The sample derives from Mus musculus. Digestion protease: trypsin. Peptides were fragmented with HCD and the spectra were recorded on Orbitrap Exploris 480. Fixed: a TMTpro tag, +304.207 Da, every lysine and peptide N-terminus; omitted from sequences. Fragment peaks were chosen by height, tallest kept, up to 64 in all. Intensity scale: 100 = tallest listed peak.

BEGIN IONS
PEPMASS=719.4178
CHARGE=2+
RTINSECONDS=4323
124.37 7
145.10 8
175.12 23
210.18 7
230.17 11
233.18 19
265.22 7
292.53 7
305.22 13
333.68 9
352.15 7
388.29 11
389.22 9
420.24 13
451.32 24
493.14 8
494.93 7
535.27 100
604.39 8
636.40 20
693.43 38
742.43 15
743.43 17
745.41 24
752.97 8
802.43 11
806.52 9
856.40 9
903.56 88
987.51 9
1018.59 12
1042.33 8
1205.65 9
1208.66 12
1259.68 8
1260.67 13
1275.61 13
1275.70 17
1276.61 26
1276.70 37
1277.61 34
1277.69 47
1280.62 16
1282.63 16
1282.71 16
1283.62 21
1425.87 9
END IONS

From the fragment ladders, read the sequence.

Converting the precursor at m/z 719.4178 (2+) to neutral mass gives 1436.821 Da.

In the y series, reading runs from the C-terminus and begins at water plus a proton (19.018):
y1 451.32: +432.30 = K(+304.21)
y3 636.40: +185.08 = a gap that could be A + N, or G + Q
y4 693.43: +57.03 = G
y5 806.52: +113.09 = L/I
y6 903.56: +97.04 = P
y7 1018.59: +115.03 = D
Beyond the last y ion, up to the whole peptide (MH+): 419.24 = D with the terminal +304.21

From the N-terminus, the b series, with one proton (1.007) as its origin:
b1 420.24: +419.23 = D with the terminal +304.21
b2 535.27: +115.03 = D
b4 745.41: +210.14 = a gap that could be L/I + P
b5 802.43: +57.02 = G
b7 987.51: +185.08 = a gap that could be A + N, or G + Q
MH+ minus water minus the last b ion: 432.31 = K(+304.21)

From these steps alone: DDPLG[gap 185.08]K. Read L as L or I.

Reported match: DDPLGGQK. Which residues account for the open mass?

185.08 Da is GQ, whose residues add up to 185.080.
The peptide's calculated mass is 1436.812 Da.

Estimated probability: 99%
Annotation: tag ion = 305.22 | b1 = 420.24 | y1 = 451.32 | b2 = 535.27 | y3 = 636.40 | y4 = 693.43 | b4 = 745.41 | b5 = 802.43 | y5 = 806.52 | y6 = 903.56 | b7 = 987.51 | y7 = 1018.59